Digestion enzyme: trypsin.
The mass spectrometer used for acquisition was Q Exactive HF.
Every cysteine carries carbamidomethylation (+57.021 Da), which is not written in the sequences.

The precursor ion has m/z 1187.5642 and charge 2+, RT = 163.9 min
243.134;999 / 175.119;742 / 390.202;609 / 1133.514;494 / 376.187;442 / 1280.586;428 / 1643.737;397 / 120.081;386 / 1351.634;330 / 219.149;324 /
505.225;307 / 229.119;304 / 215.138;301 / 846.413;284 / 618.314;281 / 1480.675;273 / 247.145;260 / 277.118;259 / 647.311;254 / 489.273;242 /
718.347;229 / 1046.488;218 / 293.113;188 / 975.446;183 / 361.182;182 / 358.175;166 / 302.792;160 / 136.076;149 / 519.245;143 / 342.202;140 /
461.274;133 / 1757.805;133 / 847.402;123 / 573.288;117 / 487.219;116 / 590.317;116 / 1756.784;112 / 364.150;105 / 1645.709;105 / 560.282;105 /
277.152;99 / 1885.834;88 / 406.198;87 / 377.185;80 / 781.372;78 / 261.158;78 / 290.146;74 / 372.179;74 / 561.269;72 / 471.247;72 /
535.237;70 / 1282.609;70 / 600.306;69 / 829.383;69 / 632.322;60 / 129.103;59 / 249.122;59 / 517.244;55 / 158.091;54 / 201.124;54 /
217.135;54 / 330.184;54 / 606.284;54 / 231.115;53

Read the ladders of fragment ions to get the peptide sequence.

For precursor m/z 1187.5642 and charge 2+: neutral mass 2373.114 Da.

y ladder (C-terminus first), start = water + proton (19.018):
y1 175.119: +156.101 = R
y2 290.146: +115.027 = D
y3 361.182: +71.036 = A
y5 560.282: +199.100 = a gap that fits A + Q (order open)
y6 647.311: +87.029 = S
y7 718.347: +71.036 = A
y8 846.413: +128.066 = Q
y9 975.446: +129.033 = E
y10 1046.488: +71.042 = A
y11 1133.514: +87.026 = S
y12 1280.586: +147.072 = F
y13 1351.634: +71.048 = A
y14 1480.675: +129.041 = E
y15 1643.737: +163.062 = Y
Last y ion to MH+: 730.38 = a gap, not read here

Beginning at a proton (1.007), read the b ions from the N-terminus:
b2 243.134: +242.127 = a gap that fits E + L/I, or K + N (order open)
b3 390.202: +147.068 = F
b4 489.273: +99.071 = V
b5 618.314: +129.041 = E

Given the precursor mass, the b ion at 618.314 and the y ion at 1643.737 break bonds that are 113.08 apart: L/I

That gives [242.127]FVELYEAFSAEQAS[199.100]ADR; these steps do not settle the rest. Any L could be I.

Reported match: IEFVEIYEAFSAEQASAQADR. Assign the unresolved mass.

IE weighs 242.127, for the gap of 242.127.
AQ weighs 199.096, for the gap of 199.100.
The peptide's calculated mass is 2373.112 Da.

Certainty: firm, 99%
Assignments: {"120.081": "Imm-F", "136.076": "Imm-Y", "158.091": "y1-NH3", "175.119": "y1", "201.124": "int VE-CO", "215.138": "a2", "219.149": "int FV-CO", "229.119": "int VE", "243.134": "b2", "247.145": "int FV", "249.122": "int EF-CO", "277.118": "int EF", "277.152": "int IY", "290.146": "y2", "293.113": "int YE", "342.202": "int VEI", "358.175": "int QASA", "361.182": "y3", "364.150": "int YEA", "376.187": "int EFV", "377.185": "int AFSA", "390.202": "b3", "406.198": "int EIY", "461.274": "a4", "489.273": "b4", "505.225": "int EFVE", "535.237": "int EIYE", "560.282": "y5", "590.317": "a5", "600.306": "b5-H2O", "618.314": "b5", "647.311": "y6", "718.347": "y7", "829.383": "y8-NH3", "846.413": "y8", "975.446": "y9", "1046.488": "y10", "1133.514": "y11", "1280.586": "y12", "1351.634": "y13", "1480.675": "y14", "1643.737": "y15", "1756.784": "y16", "1885.834": "y17"}